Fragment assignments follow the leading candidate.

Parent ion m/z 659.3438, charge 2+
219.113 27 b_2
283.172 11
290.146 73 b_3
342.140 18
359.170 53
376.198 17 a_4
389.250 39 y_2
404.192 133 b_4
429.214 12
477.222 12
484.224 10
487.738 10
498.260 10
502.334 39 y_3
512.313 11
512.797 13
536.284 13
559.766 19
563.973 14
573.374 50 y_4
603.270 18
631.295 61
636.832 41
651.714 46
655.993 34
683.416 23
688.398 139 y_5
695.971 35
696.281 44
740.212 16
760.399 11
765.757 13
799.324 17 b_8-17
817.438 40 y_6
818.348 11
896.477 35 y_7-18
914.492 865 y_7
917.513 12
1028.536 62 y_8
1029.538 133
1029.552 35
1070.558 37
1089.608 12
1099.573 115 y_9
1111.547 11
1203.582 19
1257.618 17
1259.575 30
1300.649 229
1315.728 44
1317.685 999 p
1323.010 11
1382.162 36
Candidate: AFANPEDALK[hydroxyisobutyryl]R
Estimated probability: 90%
Also possible: none close
Monoisotopic mass: 1316.6725 Da | Precursor error: +0.4 ppm | Share of listed intensity explained: 69% | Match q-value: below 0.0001 | Species: Mus musculus | Measured neutral mass: 1316.673 Da

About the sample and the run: The sample was prepared from Mus musculus. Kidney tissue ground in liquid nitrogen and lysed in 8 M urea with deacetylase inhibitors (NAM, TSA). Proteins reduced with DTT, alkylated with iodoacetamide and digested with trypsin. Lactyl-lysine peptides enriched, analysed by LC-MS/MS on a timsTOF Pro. Conditions of this sample: material: kidney. Proteolytic enzyme: trypsin. Tandem mass spectra were obtained on timsTOF Pro. Fragment m/z values are singly charged equivalents where a charge could be assigned, and as recorded otherwise.